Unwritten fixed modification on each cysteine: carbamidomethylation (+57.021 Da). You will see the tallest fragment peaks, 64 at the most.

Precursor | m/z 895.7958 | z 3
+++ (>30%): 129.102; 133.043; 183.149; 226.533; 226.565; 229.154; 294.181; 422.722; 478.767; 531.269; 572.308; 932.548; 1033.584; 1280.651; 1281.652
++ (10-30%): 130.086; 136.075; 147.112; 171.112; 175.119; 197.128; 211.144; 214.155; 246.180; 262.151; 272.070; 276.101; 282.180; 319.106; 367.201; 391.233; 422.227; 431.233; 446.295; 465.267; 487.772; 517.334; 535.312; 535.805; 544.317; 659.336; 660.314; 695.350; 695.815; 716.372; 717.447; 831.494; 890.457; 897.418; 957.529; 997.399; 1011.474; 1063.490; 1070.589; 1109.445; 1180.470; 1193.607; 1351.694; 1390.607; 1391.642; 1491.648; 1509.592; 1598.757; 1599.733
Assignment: QLKPEHQIISCASCTTNSIASIVK (prob. 99%)
Mods: only the fixed ones; Elemental formula: C113H193N33O38S2; Calculated mass: 2684.3626 Da; Cleavages seen: 15 of 23; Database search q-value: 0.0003; Species: Fervidobacterium changbaicum; Specificity: one end was not made by the enzyme
What each peak is: 147.11 (y1), 246.18 (y2), 446.30 (y4), 517.33 (y5), 717.45 (y7), 831.49 (y8), 932.55 (y9), 1033.58 (y10), 1193.61 (y11), 1280.65 (y12), 1351.69 (y13), 1598.76 (y15), 367.20 (b6^2+), 431.23 (b7^2+), 487.77 (b8^2+), 544.32 (b9^2+), 129.10 (y1-18), 130.09 (y1-17), 229.15 (y2-17), 716.37 (b6-17), 422.23 (b7-18^2+), 422.72 (b7-17^2+), 957.53 (b8-17), 478.77 (b8-18^2+), 1070.59 (b9-17), 535.31 (b9-18^2+), 535.81 (b9-17^2+), 659.34 (b11-17^2+), 214.16 (a2), 319.11 (internal SCA), 133.04 (imm C(cam)), 1281.65 (y12 13C)

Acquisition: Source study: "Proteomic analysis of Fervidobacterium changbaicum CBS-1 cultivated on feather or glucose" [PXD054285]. The sample is from Fervidobacterium changbaicum. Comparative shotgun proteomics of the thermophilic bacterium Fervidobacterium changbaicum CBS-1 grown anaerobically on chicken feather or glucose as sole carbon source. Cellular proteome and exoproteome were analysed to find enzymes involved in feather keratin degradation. Experimental condition: strain: CBS-1; genome: CP026721. The digest was prepared with trypsin. Instrument: Orbitrap Exploris 480.